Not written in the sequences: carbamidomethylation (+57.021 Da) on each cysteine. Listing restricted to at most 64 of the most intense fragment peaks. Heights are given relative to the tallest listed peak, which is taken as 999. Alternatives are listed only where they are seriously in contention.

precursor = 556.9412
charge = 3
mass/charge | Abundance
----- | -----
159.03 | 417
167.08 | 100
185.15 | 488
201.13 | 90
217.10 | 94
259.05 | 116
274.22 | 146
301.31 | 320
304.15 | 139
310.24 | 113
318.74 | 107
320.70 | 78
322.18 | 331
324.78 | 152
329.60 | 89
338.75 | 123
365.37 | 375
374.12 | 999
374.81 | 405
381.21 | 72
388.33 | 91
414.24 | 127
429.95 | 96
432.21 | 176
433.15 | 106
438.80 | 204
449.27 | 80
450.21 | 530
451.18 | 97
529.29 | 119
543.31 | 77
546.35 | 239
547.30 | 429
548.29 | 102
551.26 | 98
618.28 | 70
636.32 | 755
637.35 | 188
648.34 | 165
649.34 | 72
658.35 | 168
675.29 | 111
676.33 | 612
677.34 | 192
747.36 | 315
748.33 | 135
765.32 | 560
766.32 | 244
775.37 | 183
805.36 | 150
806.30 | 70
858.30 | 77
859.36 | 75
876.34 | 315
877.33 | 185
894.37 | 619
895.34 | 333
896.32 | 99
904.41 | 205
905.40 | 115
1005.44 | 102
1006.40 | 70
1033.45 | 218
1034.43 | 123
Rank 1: R[+10.0083]K[+8.0142]EDEVEEWQHR[+10.0083]
Assignment confidence: 99%
Modified residues: a heavy SILAC label on R1, a heavy SILAC label on K2 and a heavy SILAC label on R12
Molecular formula: C51[13C]18H105N13[15N]10O24
Theoretical neutral mass: 1667.8010 Da
Backbone bonds with an ion: 9 of 11
Order not fixed by the main ion series: R1-E3
What each peak is: imm. W at 159.03, y1-18 at 167.08, y1 at 185.15, b4^2 at 274.22, y2-18 at 304.15, y4^2 at 318.74, y2 at 322.18, b5^2 at 338.75, y8^3 at 374.81, b6^2 at 388.33, b3-18 at 414.24, b3 at 432.21, y6-18^2 at 438.80, y3 at 450.21, y3 iso1 at 451.18, b4-18 at 529.29, b4 at 547.30, b4 iso1 at 548.29, y4-18 at 618.28, y4 at 636.32, y4 iso1 at 637.35, a5 at 648.34, b5-18 at 658.35, b5 at 676.33, b5 iso1 at 677.34, y5 at 765.32, y5 iso1 at 766.32, b6 at 775.37, y6 at 894.37, y6 iso1 at 895.34, b7 at 904.41, b7 iso1 at 905.40, b8 at 1033.45, b8 iso1 at 1034.43

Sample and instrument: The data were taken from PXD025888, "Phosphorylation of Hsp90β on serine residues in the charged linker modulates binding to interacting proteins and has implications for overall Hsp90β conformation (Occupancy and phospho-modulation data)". Biological source: Homo sapiens. Data were collected on Orbitrap Fusion. Fragments were measured at unit resolution, so match them within 0.5 m/z.